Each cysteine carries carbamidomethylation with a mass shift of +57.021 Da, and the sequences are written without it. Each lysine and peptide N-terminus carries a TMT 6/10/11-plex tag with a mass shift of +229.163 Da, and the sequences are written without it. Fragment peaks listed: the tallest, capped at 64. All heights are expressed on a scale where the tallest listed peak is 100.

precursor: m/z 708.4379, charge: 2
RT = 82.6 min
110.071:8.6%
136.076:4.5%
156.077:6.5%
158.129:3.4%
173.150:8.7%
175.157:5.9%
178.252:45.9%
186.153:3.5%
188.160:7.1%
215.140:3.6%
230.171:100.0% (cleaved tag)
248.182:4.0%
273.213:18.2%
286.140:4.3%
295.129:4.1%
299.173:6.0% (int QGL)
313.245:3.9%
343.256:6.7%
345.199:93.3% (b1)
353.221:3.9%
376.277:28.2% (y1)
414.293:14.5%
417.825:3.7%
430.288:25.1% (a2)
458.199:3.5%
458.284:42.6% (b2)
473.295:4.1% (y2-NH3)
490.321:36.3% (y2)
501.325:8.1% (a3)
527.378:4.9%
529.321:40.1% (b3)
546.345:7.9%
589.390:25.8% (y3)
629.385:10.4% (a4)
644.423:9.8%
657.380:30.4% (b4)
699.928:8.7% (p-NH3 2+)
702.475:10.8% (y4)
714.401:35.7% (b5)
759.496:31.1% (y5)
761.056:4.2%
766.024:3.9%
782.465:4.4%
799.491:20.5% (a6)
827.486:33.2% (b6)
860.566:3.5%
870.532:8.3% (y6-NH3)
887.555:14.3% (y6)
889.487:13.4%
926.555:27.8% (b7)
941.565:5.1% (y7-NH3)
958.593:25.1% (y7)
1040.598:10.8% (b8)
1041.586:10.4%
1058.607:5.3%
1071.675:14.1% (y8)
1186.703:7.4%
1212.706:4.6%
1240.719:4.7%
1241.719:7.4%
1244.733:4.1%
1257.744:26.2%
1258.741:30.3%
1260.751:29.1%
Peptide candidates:
- DIAQGLVNK [secure, 99%]
Formula: C57[13C]8H112N14[15N]2O18; Error: +4.4 ppm; Cleavages seen: 8 of 8; Source protein: Propeptide PepSY amd peptidase M4 (Dhaf_1316, B8G254); Taxon: Desulfitobacterium hafniense

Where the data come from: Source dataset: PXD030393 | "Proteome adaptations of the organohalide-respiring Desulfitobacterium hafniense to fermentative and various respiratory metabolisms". This one is from Desulfitobacterium hafniense DCB-2. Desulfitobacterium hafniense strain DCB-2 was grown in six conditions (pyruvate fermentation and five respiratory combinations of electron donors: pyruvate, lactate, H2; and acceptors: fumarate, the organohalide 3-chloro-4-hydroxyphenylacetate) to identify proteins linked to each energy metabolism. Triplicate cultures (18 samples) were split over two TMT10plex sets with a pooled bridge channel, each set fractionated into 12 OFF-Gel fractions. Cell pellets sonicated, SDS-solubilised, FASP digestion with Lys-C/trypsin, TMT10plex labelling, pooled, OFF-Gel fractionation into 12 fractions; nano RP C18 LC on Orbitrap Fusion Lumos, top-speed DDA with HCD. The sample: strain: DCB-2; material: cells; extract: OFF-Gel peptide fraction; fraction: 04. Cleaved with trypsin. Instrument used: Orbitrap Fusion Lumos. Fragmentation used: HCD.